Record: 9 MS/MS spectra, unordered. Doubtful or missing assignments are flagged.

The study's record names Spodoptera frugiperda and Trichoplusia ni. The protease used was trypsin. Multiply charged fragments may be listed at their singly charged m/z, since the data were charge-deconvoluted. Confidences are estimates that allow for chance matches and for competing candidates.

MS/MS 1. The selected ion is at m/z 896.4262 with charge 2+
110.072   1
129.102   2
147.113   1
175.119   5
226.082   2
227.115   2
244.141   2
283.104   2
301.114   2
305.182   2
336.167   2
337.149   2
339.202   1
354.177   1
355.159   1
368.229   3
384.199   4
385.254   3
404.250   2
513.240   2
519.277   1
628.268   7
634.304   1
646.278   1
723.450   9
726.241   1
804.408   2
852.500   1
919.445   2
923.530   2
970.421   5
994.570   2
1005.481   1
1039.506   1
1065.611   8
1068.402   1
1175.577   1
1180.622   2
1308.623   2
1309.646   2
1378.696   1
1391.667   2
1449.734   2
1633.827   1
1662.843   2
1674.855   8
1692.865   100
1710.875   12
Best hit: ENGVTNGTVN[+0.9840]GIDDVGTK picked at isotope +1
Match confidence: possible
Other contenders: ENGVTN[+0.9840]GTVNGIDDVGTK picked at isotope +1, unlikely
Protein: phosphatidylinositol-3,5-bisphosphate 3-phosphatase (LOC118274483, A0A2H1V9A1)
Position in protein: 886-903
Annotated peaks, taking the likeliest candidate:
147.113 y1+
305.182 y3+
404.250 y4+
519.277 y5+
634.304 y6+
804.408 y8+
919.445 y9+
1391.667 y14+
301.114 b3+
129.102 y1-H2O+
226.082 b2-H2O+
283.104 b3-H2O+

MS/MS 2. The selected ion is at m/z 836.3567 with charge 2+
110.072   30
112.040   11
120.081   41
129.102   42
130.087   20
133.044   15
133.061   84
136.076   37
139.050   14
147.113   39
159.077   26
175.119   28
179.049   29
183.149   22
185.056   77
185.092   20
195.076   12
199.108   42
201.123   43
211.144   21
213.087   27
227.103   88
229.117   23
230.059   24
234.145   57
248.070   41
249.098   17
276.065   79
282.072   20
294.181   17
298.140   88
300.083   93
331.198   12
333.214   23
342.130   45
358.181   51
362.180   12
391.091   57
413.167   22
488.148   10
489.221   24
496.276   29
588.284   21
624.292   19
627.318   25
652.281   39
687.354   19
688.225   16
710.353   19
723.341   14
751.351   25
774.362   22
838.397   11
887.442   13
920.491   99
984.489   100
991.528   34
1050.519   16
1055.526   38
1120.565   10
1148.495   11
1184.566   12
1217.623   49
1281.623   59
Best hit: N[+0.9840]C[+57.0215]DPEAPLM[+15.9949]MYVSK
Match confidence: probable
Other contenders: N[+0.9840]C[+57.0215]DPEAPLMM[+15.9949]YVSK, unlikely
These differ only in where the modification sits.
Modified residues: deamidation on N1, carbamidomethylation on C2 and oxidation on M9
Monoisotopic mass: 1670.6990 Da
Precursor error: -0.1 ppm
Bonds covered: 12 of 13
Residues whose order the peaks leave open: N1-C2
Annotated peaks, taking the likeliest candidate:
147.113 y1+
234.145 y2+
333.214 y3+
496.276 y4+
627.318 y5+
774.362 y6+
887.442 y7+
984.489 y8+
1055.526 y9+
1184.566 y10+
1281.623 y11+
276.065 b2+
391.091 b3+
488.148 b4+
688.225 b6+
129.102 y1-H2O+
130.087 y1-NH3+
710.353 y6-CH4SO+
920.491 y8-CH4SO+
991.528 y9-CH4SO+
1120.565 y10-CH4SO+
1217.623 y11-CH4SO+
248.070 a2+
298.140 internal PEA
342.130 internal DPE
358.181 internal PLM[+15.9949]
413.167 internal DPEA
489.221 internal PLM[+15.9949]M
652.281 internal PLM[+15.9949]MY
751.351 internal PLM[+15.9949]MYV
133.044 immonium C(cam)
136.076 immonium Y

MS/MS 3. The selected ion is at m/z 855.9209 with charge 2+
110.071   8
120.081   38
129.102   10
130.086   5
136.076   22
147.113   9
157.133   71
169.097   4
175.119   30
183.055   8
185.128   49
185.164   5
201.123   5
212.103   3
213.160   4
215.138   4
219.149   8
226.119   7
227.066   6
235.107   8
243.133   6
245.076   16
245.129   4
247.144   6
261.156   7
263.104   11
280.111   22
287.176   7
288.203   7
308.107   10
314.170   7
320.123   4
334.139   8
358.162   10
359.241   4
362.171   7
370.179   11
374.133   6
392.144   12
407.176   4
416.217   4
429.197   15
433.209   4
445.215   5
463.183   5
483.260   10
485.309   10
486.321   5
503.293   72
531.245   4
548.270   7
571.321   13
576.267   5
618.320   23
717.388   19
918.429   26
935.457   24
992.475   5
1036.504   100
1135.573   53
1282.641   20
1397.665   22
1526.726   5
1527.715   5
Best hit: ALEDFVTW[+31.9898]VDGSAIR
Match confidence: probable
Modified residues: dioxidation on W8
Monoisotopic mass: 1709.8261 Da
Precursor error: +0.7 ppm
Bonds covered: 12 of 14
Residues whose order the peaks leave open: A1-L2, G11-S12
Annotated peaks:
175.119 y1+
288.203 y2+
359.241 y3+
503.293 y5+
618.320 y6+
717.388 y7+
935.457 y8+
1036.504 y9+
1135.573 y10+
1282.641 y11+
1397.665 y12+
185.128 b2+
314.170 b3+
429.197 b4+
576.267 b5+
918.429 y8-NH3+
157.133 a2+
548.270 a5+
201.123 internal VT
215.138 internal LE-CO
219.149 internal FV-CO
227.066 internal ED-H2O
235.107 internal DF-CO
243.133 internal LE
245.076 internal ED
247.144 internal FV
263.104 internal DF
320.123 internal TW[+31.9898]
358.162 internal LED
362.171 internal DFV
374.133 internal EDF-H2O
392.144 internal EDF
120.081 immonium F

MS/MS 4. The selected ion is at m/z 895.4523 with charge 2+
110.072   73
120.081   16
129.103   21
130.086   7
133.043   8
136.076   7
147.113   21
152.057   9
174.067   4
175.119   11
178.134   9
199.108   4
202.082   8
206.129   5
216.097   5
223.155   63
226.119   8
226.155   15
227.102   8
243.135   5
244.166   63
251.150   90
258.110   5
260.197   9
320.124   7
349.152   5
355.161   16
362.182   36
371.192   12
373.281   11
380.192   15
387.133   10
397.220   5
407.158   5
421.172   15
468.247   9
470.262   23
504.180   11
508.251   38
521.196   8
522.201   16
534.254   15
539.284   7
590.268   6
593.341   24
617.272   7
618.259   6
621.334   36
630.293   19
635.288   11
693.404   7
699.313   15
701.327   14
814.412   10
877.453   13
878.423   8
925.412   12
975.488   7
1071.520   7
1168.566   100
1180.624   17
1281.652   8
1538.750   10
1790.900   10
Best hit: HLEQLPGAELAC[+57.0215]PEPK picked at isotope +1
Match confidence: confident
Modified residues: carbamidomethylation on C12
Monoisotopic mass: 1787.8876 Da
Bonds covered: 11 of 15
Residues whose order the peaks leave open: H1-L2, G7-E9, P13-E14
Annotated peaks:
147.113 y1+
244.166 y2+
470.262 y4+
630.293 y5+
701.327 y6+
814.412 y7+
1071.520 y10+
1168.566 y11+
1281.652 y12+
1538.750 y14+
251.150 b2+
380.192 b3+
508.251 b4+
621.334 b5+
975.488 b9+
129.103 y1-H2O+
130.086 y1-NH3+
226.155 y2-H2O+
362.182 b3-H2O+
223.155 a2+
593.341 a5+
199.108 internal PE-CO
226.119 internal PGA
227.102 internal PE
243.135 internal LE
258.110 internal EQ
355.161 internal PGAE
371.192 internal LEQ
387.133 internal C[+57.0215]PE
468.247 internal EQLP
539.284 internal PGAELA
110.072 immonium H
133.043 immonium C(cam)

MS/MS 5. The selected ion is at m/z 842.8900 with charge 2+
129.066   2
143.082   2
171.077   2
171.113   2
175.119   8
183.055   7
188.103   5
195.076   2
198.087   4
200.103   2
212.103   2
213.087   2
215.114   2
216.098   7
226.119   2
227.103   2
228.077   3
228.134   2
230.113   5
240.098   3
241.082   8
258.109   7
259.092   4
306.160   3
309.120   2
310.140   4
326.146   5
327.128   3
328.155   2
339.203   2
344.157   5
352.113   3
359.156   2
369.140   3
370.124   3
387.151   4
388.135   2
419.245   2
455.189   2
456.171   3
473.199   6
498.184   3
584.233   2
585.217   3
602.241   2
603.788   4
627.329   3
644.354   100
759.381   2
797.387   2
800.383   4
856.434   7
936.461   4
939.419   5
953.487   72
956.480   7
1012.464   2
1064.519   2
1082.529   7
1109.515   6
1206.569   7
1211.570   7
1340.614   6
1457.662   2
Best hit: NTQEEEPPDPQLMR picked at isotope +1
Match confidence: confident
Modified residues: none
Monoisotopic mass: 1682.7570 Da
Bonds covered: 11 of 13
Residues whose order the peaks leave open: N1-T2, P10-Q11
Annotated peaks:
175.119 y1+
306.160 y2+
419.245 y3+
644.354 y5+
759.381 y6+
856.434 y7+
953.487 y8+
1082.529 y9+
1211.570 y10+
1340.614 y11+
216.098 b2+
344.157 b3+
473.199 b4+
602.241 b5+
627.329 y5-NH3+
936.461 y8-NH3+
1064.519 y9-H2O+
198.087 b2-H2O+
326.146 b3-H2O+
327.128 b3-NH3+
455.189 b4-H2O+
456.171 b4-NH3+
584.233 b5-H2O+
585.217 b5-NH3+
188.103 a2+
212.103 internal TQ-H2O
213.087 internal PD
226.119 internal PQ
227.103 internal EP
230.113 internal TQ
240.098 internal QE-H2O
241.082 internal EE-H2O
258.109 internal QE
259.092 internal EE
310.140 internal PPD
339.203 internal PQL
359.156 internal TQE
369.140 internal QEE-H2O
370.124 internal EEE-H2O
387.151 internal QEE
388.135 internal EEE

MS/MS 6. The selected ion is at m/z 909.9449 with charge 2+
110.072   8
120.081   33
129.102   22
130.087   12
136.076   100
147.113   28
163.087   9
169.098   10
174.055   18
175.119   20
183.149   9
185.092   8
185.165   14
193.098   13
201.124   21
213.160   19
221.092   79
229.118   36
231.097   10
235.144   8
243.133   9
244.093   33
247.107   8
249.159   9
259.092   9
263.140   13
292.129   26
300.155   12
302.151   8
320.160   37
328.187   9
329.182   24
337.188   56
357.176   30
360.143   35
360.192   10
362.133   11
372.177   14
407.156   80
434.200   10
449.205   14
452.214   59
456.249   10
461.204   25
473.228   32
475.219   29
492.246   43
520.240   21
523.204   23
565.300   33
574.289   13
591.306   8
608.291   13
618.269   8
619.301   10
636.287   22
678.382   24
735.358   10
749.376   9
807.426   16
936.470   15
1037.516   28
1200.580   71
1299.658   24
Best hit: YGADLVYTEELIDW[+3.9949]K
Match confidence: probable
Modified residues: oxidation to kynurenine on W14
Monoisotopic mass: 1817.8723 Da
Precursor error: +1.6 ppm
Bonds covered: 13 of 14
Residues whose order the peaks leave open: Y1-G2
Annotated peaks:
147.113 y1+
337.188 y2+
452.214 y3+
565.300 y4+
678.382 y5+
807.426 y6+
936.470 y7+
1037.516 y8+
1200.580 y9+
1299.658 y10+
221.092 b2+
292.129 b3+
407.156 b4+
520.240 b5+
129.102 y1-H2O+
130.087 y1-NH3+
320.160 y2-NH3+
434.200 y3-H2O+
193.098 a2+
492.246 a5+
185.165 internal LV-CO
201.124 internal DL-CO
213.160 internal LV
229.118 internal DL
231.097 internal TE
235.144 internal VY-CO
243.133 internal EL
244.093 internal GAD
259.092 internal EE
263.140 internal VY
300.155 internal ADL
328.187 internal DLV
357.176 internal GADL
360.143 internal TEE
372.177 internal EEL
473.228 internal TEEL
523.204 internal YTEE
136.076 immonium Y

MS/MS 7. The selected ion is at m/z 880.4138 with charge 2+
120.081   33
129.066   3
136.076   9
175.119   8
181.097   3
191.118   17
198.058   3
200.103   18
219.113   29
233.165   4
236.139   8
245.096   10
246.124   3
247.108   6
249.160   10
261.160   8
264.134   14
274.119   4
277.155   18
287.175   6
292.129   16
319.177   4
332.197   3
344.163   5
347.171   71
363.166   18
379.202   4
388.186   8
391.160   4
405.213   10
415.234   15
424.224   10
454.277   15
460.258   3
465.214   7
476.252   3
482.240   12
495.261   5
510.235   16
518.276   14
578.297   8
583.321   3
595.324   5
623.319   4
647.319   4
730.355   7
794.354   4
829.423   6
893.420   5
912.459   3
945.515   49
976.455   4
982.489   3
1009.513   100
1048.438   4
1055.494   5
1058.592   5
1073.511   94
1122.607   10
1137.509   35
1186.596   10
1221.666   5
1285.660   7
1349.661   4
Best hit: FAQYLPMVM[+31.9898]EPVM[+15.9949]R
Match confidence: possible
Other contenders: FAQYLPM[+31.9898]VMEPVM[+15.9949]R, unlikely
These differ only in where the modification sits.
Annotated peaks, taking the likeliest candidate:
175.119 y1+
518.276 y4+
647.319 y5+
1137.509 y9+
219.113 b2+
347.171 b3+
510.235 b4+
623.319 b5+
454.277 y4-CH4SO+
583.321 y5-CH4SO+
976.455 y8-CH4SO+
1073.511 y9-CH4SO+
1186.596 y10-CH4SO+
1349.661 y11-CH4SO+
191.118 a2+
319.177 a3+
482.240 a4+
595.324 a5+
344.163 internal PVM[+15.9949]
363.166 internal AQY
405.213 internal QYL
476.252 internal AQYL
120.081 immonium F
136.076 immonium Y

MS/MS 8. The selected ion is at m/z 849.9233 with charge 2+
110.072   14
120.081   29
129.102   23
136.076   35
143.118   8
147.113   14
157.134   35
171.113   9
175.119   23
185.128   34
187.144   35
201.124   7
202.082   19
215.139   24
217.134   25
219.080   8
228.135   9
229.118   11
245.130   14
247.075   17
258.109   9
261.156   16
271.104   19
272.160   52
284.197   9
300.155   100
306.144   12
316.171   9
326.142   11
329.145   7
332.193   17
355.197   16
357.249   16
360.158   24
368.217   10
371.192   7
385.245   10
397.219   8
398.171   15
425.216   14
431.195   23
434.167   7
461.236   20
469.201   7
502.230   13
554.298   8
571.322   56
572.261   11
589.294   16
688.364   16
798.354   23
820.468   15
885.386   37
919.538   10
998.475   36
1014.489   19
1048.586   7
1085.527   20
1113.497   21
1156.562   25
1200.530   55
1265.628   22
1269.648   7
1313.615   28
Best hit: TLGLLSDLSGGYSC[+57.0215]VR picked at isotope +1
Match confidence: probable
Modified residues: carbamidomethylation on C14
Monoisotopic mass: 1696.8454 Da
Bonds covered: 9 of 15
Residues whose order the peaks leave open: T1-L2, G10-V15
Annotated peaks:
175.119 y1+
798.354 y7+
885.386 y8+
998.475 y9+
1113.497 y10+
1200.530 y11+
1313.615 y12+
215.139 b2+
272.160 b3+
385.245 b4+
187.144 a2+
357.249 a4+
202.082 internal SGG
284.197 internal LGL
136.076 immonium Y

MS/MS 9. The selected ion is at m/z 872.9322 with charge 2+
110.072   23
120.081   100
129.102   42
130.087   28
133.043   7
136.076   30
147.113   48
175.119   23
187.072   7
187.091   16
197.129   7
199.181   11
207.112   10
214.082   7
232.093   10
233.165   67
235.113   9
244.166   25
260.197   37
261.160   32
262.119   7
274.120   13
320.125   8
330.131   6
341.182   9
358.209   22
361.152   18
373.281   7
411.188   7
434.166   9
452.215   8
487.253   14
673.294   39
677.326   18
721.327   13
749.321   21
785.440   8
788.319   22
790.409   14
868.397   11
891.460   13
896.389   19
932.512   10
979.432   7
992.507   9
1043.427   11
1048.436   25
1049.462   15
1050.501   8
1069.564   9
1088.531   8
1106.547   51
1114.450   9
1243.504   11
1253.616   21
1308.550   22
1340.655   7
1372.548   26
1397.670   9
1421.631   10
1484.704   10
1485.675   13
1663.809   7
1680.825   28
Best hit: IFSGSFGGTTLW[+3.9949]ENPK
Match confidence: probable
Modified residues: oxidation to kynurenine on W12
Monoisotopic mass: 1743.8468 Da
Precursor error: +1.7 ppm
Bonds covered: 13 of 15
Residues whose order the peaks leave open: I1-F2
Annotated peaks:
147.113 y1+
244.166 y2+
358.209 y3+
487.253 y4+
677.326 y5+
790.409 y6+
891.460 y7+
992.507 y8+
1106.547 y10+
1253.616 y11+
1340.655 y12+
1397.670 y13+
1484.704 y14+
261.160 b2+
129.102 y1-H2O+
130.087 y1-NH3+
341.182 y3-NH3+
1088.531 y10-H2O+
233.165 a2+
214.082 internal SGS-H2O
232.093 internal SGS
262.119 internal FGG
320.125 internal W[+3.9949]E
434.166 internal W[+3.9949]EN
120.081 immonium F